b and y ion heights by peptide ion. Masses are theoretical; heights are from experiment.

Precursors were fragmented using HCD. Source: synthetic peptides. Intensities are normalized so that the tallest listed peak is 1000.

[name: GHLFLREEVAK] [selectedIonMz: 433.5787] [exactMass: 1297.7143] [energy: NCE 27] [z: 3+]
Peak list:
'147.113','178' [y1]; '195.088','578' [b2]; '218.150','91' [y2]; '308.172','127' [b3]; '317.218','31' [y3]; '362.716','16' [b6++]; '366.206','5' [y6++]; '422.748','41' [y7++]
'427.238','24' [b7++]; '446.261','11' [y4]; '455.240','26' [b4]; '491.759','262' [b8++]; '496.282','337' [y8++]; '541.293','191' [b9++]; '552.824','1000' [y9++]; '575.304','18' [y5]
'576.812','105' [b10++]; '621.354','11' [y10++]; '731.405','5' [y6]; '844.489','23' [y7]; '982.510','71' [b8]; '991.557','12' [y8]; '1081.579','24' [b9]
END

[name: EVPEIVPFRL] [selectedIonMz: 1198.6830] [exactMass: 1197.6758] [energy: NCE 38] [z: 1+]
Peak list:
'229.118','439' [b2]; '288.203','218' [y2]; '326.171','460' [b3]; '435.271','84' [y3]; '455.214','691' [b4]; '532.324','1000' [y4]; '568.298','798' [b5]; '631.393','914' [y5]
'667.366','183' [b6]; '744.477','982' [y6]; '970.572','403' [y8]; '1067.588','655' [b9]; '1069.641','661' [y9]
END

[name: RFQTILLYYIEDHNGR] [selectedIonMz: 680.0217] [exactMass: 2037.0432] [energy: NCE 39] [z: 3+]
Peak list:
'175.119','243' [y1]; '232.140','83' [y2]; '242.125','55' [y4++]; '299.638','44' [y5++]; '323.687','102' [b5++]; '346.183','117' [y3]; '420.702','54' [y7++]; '432.235','59' [b3]
'483.242','1000' [y4]; '502.233','33' [y8++]; '533.283','283' [b4]; '598.269','381' [y5]; '646.367','584' [b5]; '727.312','522' [y6]; '759.451','744' [b6]; '840.396','430' [y7]
'872.535','641' [b7]; '1003.459','351' [y8]; '1035.599','305' [b8]; '1166.522','166' [y9]; '1198.662','74' [b9]; '1279.607','66' [y10]
END

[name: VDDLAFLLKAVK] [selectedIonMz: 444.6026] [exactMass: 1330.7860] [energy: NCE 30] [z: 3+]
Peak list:
'147.113','415' [y1]; '215.103','411' [b2]; '246.181','117' [y2]; '317.218','186' [y3]; '330.130','162' [b3]; '409.779','182' [y7++]; '445.297','662' [y8++]; '445.313','662' [y4]
'501.839','341' [y9++]; '558.397','469' [y5]; '559.353','199' [y10++]; '616.866','796' [y11++]; '671.481','544' [y6]; '818.550','1000' [y7]; '889.587','765' [y8]
END

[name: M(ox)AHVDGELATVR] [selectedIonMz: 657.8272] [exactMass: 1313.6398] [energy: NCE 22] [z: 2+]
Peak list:
'175.119','44' [y1]; '219.080','36' [b2]; '274.187','19' [y2]; '356.139','188' [b3]; '375.235','23' [y3]; '446.272','30' [y4]; '455.207','172' [b4]; '548.791','1000' [y10++]
'559.356','48' [y5]; '570.234','108' [b5]; '584.309','37' [y11++]; '745.420','132' [y7]; '756.298','39' [b7]; '860.447','258' [y8]; '869.382','23' [b8]; '940.419','21' [b9]
'959.516','163' [y9]; '1096.575','49' [y10]; '1167.612','14' [y11]
END

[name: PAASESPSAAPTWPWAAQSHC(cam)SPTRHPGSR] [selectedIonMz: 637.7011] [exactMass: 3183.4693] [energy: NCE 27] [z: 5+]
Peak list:
'169.097','129' [b2]; '175.119','92' [y1]; '240.134','80' [b3]; '327.166','88' [b4]; '454.246','34' [y8++]; '456.209','85' [b5]; '497.762','37' [y9++]; '543.241','192' [b6]
'550.262','55' [y15+++]; '612.289','175' [y16+++]; '640.294','42' [b7]; '644.640','1000' [y17+++]; '646.307','93' [y11++]; '689.823','68' [y12++]; '706.666','228' [y18+++]; '727.326','79' [b8]
'740.349','131' [y19+++]; '753.853','61' [y13++]; '772.700','486' [y20+++]; '789.371','184' [y14++]; '796.379','99' [y21+++]; '798.363','257' [b9]; '824.890','163' [y15++]; '869.400','157' [b10]
'917.929','91' [y16++]; '966.453','387' [b11]; '966.456','387' [y17++]
END

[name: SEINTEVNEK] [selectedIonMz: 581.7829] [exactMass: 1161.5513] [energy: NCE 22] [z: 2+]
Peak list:
'147.113','33' [y1]; '217.082','1000' [b2]; '276.155','33' [y2]; '330.166','312' [b3]; '390.198','156' [y3]; '417.204','12' [y7++]; '444.209','113' [b4]; '473.746','526' [y8++]
'489.267','132' [y4]; '538.267','29' [y9++]; '545.257','70' [b5]; '618.309','200' [y5]; '674.299','32' [b6]; '719.357','355' [y6]; '773.368','33' [b7]; '833.400','878' [y7]
'887.411','8' [b8]; '946.484','651' [y8]; '1016.453','17' [b9]; '1075.527','7' [y9]
END

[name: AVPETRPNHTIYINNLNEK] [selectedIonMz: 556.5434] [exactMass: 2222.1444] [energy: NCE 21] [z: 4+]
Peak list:
'147.113','6' [y1]; '171.113','143' [b2]; '276.155','3' [y2]; '334.842','2' [b9+++]; '366.188','12' [y6++]; '390.198','23' [y3]; '422.730','7' [y7++]; '501.759','6' [b9++]
'503.282','20' [y4]; '504.261','20' [y8++]; '608.825','3' [b11++]; '609.655','9' [y15+++]; '611.327','3' [y10++]; '617.325','26' [y5]; '652.669','7' [y16+++]; '685.020','1000' [y17+++]
'690.357','11' [b12++]; '718.043','4' [y18+++]; '731.368','54' [y6]; '746.899','5' [b13++]; '785.405','2' [y13++]; '803.920','5' [b14++]; '844.452','16' [y7]; '860.942','7' [b15++]
'1007.516','28' [y8]; '1120.600','5' [y9]
END

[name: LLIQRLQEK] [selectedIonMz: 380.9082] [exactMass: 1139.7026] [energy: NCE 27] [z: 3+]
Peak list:
'147.113','81' [y1]; '227.175','108' [b2]; '259.153','5' [y4++]; '276.155','42' [y2]; '312.713','1' [b5++]; '337.203','11' [y5++]; '340.259','1' [b3]; '401.233','150' [y6++]
'404.214','8' [y3]; '457.775','1000' [y7++]; '514.317','488' [y8++]; '517.298','14' [y4]; '624.419','8' [b5]; '673.399','29' [y5]; '801.458','74' [y6]; '914.542','8' [y7]
END

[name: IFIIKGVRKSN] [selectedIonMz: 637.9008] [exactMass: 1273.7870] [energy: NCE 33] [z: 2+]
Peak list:
'133.061','187' [y1]; '261.160','1000' [b2]; '374.244','474' [b3]; '394.741','90' [y7++]; '451.283','168' [y8++]; '487.328','34' [b4]; '507.825','420' [y9++]; '528.358','31' [b9++]
'581.359','365' [y10++]; '603.357','52' [y5]; '660.379','688' [y6]; '788.474','583' [y7]; '901.558','495' [y8]; '1014.642','255' [y9]
END

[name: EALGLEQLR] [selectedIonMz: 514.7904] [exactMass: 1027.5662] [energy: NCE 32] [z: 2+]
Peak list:
'175.119','130' [y1]; '201.087','263' [b2]; '273.156','4' [y4++]; '288.203','75' [y2]; '314.171','21' [b3]; '329.698','40' [y5++]; '358.208','5' [y6++]; '371.193','29' [b4]
'414.751','55' [y7++]; '416.262','206' [y3]; '484.277','8' [b5]; '545.304','571' [y4]; '658.388','230' [y5]; '715.410','1000' [y6]; '828.494','257' [y7]; '854.462','4' [b8]
'899.531','22' [y8]
END

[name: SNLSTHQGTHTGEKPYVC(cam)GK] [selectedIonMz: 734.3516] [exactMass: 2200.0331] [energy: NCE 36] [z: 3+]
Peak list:
'147.113','124' [y1]; '202.082','1000' [b2]; '204.134','225' [y2]; '315.166','164' [b3]; '364.165','620' [y3]; '463.233','136' [y4]; '569.782','99' [y10++]; '626.297','96' [y5]
'717.346','91' [y13++]; '723.349','573' [y6]; '739.853','82' [b14++]; '768.363','119' [b7]; '849.904','84' [y15++]; '851.444','115' [y7]; '943.944','96' [y17++]; '1037.508','187' [y9]
'1063.492','82' [b10]
END

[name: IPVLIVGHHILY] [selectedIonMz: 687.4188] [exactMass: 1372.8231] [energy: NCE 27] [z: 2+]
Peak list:
'182.081','51' [y1]; '211.144','234' [b2]; '295.165','153' [y2]; '310.213','425' [b3]; '408.249','15' [y3]; '415.268','7' [b8++]; '423.297','362' [b4]; '476.274','9' [y8++]
'483.798','815' [b9++]; '532.816','58' [y9++]; '536.381','153' [b5]; '540.340','1000' [b10++]; '545.308','118' [y4]; '582.350','53' [y10++]; '596.882','630' [b11++]; '630.877','788' [y11++]
'635.449','89' [b6]; '682.367','66' [y5]; '692.471','28' [b7]; '739.389','209' [y6]; '829.529','103' [b8]; '838.457','306' [y7]; '951.541','294' [y8]; '966.588','235' [b9]
'1064.625','298' [y9]; '1079.672','122' [b10]; '1163.693','182' [y10]; '1192.756','6' [b11]; '1260.746','55' [y11]
END